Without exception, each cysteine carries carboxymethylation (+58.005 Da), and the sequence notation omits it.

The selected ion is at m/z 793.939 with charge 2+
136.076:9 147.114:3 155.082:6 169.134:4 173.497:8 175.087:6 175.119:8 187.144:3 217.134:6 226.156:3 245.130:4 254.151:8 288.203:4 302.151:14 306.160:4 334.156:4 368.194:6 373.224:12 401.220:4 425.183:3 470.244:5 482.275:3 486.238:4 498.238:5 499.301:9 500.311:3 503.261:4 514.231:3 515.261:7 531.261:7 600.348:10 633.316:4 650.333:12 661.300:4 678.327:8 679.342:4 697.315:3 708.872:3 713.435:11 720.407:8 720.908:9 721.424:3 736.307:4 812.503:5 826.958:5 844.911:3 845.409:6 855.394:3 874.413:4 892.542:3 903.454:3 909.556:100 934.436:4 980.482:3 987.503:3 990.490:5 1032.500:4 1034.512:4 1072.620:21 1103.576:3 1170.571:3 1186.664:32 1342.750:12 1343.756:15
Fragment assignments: 136.08 [imm Y], 155.08 [PG internal], 175.12 [y1+], 217.13 [a2+], 245.13 [b2+], 254.15 [PGV internal], 288.20 [y2+], 302.15 [b3+], 368.19 [PGVN internal], 373.22 [a4+], 401.22 [b4+], 482.28 [y4-NH3+], 498.24 [b5-NH3+], 499.30 [y4+], 515.26 [b5+], 531.26 [PGVNY internal], 600.35 [y5+], 650.33 [a6+], 661.30 [b6-NH3+], 678.33 [b6+], 713.44 [y6+], 720.41 [y13++], 720.91 [y13++ isotope], 812.50 [y7+], 909.56 [y8+], 1072.62 [y9+], 1186.66 [y10+], 1342.75 [y12+], 1343.76 [y12+ isotope]
Leading candidate: FPGVNYPVLTPNLR [0.99]
Modified residues: none; Chemical formula: C75H115N19O19; Theoretical neutral mass: 1585.8617 Da; Matched intensity: 73%; Bonds covered: 12 of 13; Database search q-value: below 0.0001; Measured neutral mass: 1585.863 Da; Order not fixed by the main ion series: P11-N12

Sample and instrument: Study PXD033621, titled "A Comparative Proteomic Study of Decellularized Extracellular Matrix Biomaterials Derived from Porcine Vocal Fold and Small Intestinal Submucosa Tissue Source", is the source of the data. Species: Sus scrofa. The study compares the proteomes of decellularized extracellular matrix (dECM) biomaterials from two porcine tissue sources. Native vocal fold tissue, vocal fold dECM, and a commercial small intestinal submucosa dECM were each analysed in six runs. The sample: material: vocal fold; treatment: decellularized. Cleaved with trypsin. The peptides were measured on Orbitrap Fusion.